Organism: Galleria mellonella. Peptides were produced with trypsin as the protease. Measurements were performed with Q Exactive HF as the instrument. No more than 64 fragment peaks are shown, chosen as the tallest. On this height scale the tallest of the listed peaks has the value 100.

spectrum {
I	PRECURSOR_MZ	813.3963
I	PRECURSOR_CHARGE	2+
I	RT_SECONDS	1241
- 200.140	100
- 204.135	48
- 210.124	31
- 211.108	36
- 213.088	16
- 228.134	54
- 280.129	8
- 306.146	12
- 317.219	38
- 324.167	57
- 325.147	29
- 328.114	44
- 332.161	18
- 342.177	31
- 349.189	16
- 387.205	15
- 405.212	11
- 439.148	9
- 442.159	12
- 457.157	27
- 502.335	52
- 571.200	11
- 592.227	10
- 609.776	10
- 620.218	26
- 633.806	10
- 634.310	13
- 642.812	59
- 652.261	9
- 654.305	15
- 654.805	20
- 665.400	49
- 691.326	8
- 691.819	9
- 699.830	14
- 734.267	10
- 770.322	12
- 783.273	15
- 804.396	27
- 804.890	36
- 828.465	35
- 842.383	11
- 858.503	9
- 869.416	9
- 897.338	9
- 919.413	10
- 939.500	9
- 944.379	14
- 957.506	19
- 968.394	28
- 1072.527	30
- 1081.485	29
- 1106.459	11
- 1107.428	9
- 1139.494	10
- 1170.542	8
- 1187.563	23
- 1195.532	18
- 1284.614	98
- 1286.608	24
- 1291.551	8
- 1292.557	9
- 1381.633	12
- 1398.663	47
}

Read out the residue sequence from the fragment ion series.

The precursor has m/z 813.3963 and charge 2+, which gives a neutral mass of 1624.778 Da.

y series (read from the C-terminus; start 19.018, water plus a proton):
y2 204.135: +185.117 = perhaps G + K (order unknown)
y3 317.219: +113.084 = L/I
y4 502.335: +185.116 = K(+57.02)
y5 665.400: +163.065 = Y
y6 828.465: +163.065 = Y
y7 957.506: +129.041 = E
y8 1072.527: +115.021 = D
y9 1187.563: +115.036 = D
y10 1284.614: +97.051 = P
y11 1398.663: +114.049 = N
Going from the last y ion to the whole peptide (MH+): 227.12 = perhaps A + R, or L/I + N, or Q + V (order unknown)

b-ion series, N-terminus onward, starting at 1.007 (a proton):
b2 228.134: +227.127 = perhaps A + R, or L/I + N, or Q + V (order unknown)
b3 342.177: +114.043 = N

Putting the steps together: <227.127>NPDDEYYK(cam)L<185.117>. This is not a full sequence. Leu and Ile weigh the same, so both are written L.

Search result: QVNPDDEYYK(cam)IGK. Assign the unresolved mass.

227.127 Da is QV, whose residues add up to 227.127.
185.117 Da is GK, whose residues add up to 185.116.
The whole peptide comes to 1624.773 Da, against 1624.778 measured.

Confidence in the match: high
Fragment assignments: 200.140 (a2) | 204.135 (y2) | 210.124 (b2-H2O) | 211.108 (b2-NH3) | 213.088 (int. PD) | 228.134 (b2) | 317.219 (y3) | 324.167 (b3-H2O) | 325.147 (b3-NH3) | 328.114 (int. PDD) | 342.177 (b3) | 349.189 (int. YK(cam)) | 442.159 (int. NPDD) | 457.157 (int. PDDE) | 502.335 (y4) | 620.218 (int. PDDEY) | 633.806 (y10-H2O++) | 634.310 (y10-H2O++ isotope) | 642.812 (y10++) | 652.261 (b6-NH3) | 665.400 (y5) | 691.326 (y11-NH3++) | 699.830 (y11++) | 804.396 (p-H2O++) | 804.890 (p-NH3++) | 828.465 (y6) | 939.500 (y7-H2O) | 957.506 (y7) | 1072.527 (y8) | 1106.459 (b9-H2O) | 1107.428 (b9-NH3) | 1170.542 (y9-NH3) | 1187.563 (y9) | 1284.614 (y10) | 1291.551 (b10-H2O) | 1292.557 (b10-NH3) | 1381.633 (y11-NH3) | 1398.663 (y11)